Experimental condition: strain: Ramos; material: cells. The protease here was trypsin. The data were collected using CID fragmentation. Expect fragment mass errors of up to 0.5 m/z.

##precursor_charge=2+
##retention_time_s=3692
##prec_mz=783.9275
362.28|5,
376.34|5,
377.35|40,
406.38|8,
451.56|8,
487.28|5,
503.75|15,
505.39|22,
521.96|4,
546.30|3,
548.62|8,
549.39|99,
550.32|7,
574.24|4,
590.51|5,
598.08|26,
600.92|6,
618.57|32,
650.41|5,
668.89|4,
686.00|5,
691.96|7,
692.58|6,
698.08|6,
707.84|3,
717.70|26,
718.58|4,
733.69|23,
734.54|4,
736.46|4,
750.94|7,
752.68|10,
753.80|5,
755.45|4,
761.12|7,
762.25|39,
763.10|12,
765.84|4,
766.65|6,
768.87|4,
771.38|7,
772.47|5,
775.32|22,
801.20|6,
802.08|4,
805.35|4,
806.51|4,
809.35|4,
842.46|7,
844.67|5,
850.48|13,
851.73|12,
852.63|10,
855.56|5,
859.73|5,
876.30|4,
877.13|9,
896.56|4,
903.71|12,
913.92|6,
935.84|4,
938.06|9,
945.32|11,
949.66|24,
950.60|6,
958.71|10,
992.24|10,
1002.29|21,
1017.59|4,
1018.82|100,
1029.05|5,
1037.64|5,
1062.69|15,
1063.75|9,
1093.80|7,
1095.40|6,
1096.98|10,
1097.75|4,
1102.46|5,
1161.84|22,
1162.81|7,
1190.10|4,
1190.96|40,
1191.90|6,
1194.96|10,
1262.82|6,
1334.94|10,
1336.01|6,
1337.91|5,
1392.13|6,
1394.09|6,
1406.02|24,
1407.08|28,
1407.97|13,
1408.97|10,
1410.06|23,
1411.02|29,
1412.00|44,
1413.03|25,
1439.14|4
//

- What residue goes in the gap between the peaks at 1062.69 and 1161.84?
  That is a gap of 99.15, so it matches valine (V) (residue mass 99.07).

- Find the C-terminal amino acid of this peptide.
  R, arginine.

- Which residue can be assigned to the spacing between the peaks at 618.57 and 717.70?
  The peaks are 99.13 apart, matching valine (V) with residue mass 99.07.

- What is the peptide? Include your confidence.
  [TMTpro]-TVIVWDGDTTR
Estimated confidence: 99%

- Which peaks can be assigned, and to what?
  y3 at 377.35, b1 at 406.38, b2 at 505.39, y5 at 549.39, y5 isotope at 550.32, a3 at 590.51, b3 at 618.57, b4 at 717.70, b4 isotope at 718.58, precursor-H2O++ at 775.32, y7 at 850.48, b5 at 903.71, y8 at 949.66, y8 isotope at 950.60, b6 at 1018.82, y9 at 1062.69, y9 isotope at 1063.75, y10 at 1161.84, b8 at 1190.96, b8 isotope at 1191.90

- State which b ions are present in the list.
  b1, b2, b3, b4, b5, b6 and b8.

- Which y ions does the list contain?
  y3, y5, y7, y8, y9 and y10.

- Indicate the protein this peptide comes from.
  WD repeat-containing protein 41 (WDR41, Q9HAD4), residues 114 to 124.

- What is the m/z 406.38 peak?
  Ion: b1. m/z: 406.38. Corresponds to the first residue (T), charge 1+.